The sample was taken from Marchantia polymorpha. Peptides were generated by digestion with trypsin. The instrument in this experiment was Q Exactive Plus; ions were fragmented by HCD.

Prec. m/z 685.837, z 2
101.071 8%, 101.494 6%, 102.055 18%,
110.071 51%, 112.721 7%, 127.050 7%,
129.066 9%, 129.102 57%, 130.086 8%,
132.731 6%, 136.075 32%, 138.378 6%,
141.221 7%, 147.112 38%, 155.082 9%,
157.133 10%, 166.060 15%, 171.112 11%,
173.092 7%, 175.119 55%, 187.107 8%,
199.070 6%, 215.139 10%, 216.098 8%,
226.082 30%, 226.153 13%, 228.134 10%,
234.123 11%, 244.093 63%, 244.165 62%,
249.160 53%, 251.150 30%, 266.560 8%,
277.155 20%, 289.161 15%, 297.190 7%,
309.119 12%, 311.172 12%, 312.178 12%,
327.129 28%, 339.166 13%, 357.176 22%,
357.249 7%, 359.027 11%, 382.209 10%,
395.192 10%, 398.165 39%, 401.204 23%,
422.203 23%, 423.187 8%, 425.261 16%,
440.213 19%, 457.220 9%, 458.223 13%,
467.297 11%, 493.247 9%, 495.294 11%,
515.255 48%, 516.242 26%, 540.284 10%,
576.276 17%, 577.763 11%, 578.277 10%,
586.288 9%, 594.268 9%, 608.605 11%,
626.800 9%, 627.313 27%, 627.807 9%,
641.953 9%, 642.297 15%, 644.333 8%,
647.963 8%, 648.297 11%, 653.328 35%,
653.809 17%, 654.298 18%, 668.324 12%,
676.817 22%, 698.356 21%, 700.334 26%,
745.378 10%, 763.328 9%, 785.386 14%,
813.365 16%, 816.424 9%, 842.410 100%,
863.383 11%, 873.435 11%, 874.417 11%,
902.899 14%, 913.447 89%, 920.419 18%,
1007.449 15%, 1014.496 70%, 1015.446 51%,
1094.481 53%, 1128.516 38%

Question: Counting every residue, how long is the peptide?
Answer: Its length is 13 residues.

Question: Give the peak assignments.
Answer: y1 +R (175.119), y2 +H (312.178), y3 +L (425.261), y4 +D (540.284), y6 +AS (698.356), y7 +S (785.386), y8 +G (842.410), y9 +A (913.447), y10 +T (1014.496), b2 +EN (244.093), b3 +L (357.176), b4 +T (458.223), b6 +AG (586.288), b2-H2O (226.082), b3-H2O (339.166), b4-H2O (440.213), b9-H2O (813.365), a1 (102.055), a2 (216.098), immonium H (110.071)

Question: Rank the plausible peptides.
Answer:
  ENLTAGSASDLHR | 99%

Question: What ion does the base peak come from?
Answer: m/z 842.410 corresponds to y8, i.e. the last 8 residues (GSASDLHR), charge 1+.

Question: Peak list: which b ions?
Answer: b2, b3, b4 and b6.

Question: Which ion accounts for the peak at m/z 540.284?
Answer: The ion y4 accounts for m/z 540.284: the last 4 residues (DLHR), charge 1+.